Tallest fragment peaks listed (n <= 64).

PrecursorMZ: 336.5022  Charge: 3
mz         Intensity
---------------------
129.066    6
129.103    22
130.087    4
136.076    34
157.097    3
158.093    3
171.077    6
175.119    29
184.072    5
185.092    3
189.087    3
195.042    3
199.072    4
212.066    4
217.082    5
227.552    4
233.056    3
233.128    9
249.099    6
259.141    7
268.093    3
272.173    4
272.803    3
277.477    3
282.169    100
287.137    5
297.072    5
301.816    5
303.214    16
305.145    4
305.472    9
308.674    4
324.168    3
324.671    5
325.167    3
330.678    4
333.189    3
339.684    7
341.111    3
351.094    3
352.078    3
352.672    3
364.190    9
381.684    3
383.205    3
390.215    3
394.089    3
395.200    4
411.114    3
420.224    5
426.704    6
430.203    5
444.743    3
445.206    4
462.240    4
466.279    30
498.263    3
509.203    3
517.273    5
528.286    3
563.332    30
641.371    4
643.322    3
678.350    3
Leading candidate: NNTDPYKR (firm, 99%)
Mods: none; Formula: C42H66N14O15; Calculated monoisotopic mass: 1006.4832 Da; Precursor error: +1.5 ppm; Matched intensity: 54%; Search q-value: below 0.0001; Species: Homo sapiens; Observed mass: 1006.485 Da
Marked peaks:
136.08: imm Y
158.09: y1-NH3
175.12: y1
189.09: internal-TD-CO
199.07: internal-TD-H2O
212.07: b2-NH3
217.08: internal-TD
282.17: y4++
303.21: y2
330.68: y5-H2O++
339.68: y5++
466.28: y3
563.33: y4

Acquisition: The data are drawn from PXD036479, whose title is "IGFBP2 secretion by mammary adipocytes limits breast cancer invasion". In terms of species, the sample is from Homo sapiens. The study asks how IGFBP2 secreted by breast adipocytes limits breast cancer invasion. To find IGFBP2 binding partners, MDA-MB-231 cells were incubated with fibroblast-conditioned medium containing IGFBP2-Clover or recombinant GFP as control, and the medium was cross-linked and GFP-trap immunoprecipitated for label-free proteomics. The sample: material: conditioned medium; extract: GFP-trap immunoprecipitation after DTBP cross-linking. Enzymatic digestion was performed using trypsin. Setup: Q Exactive HF, HCD.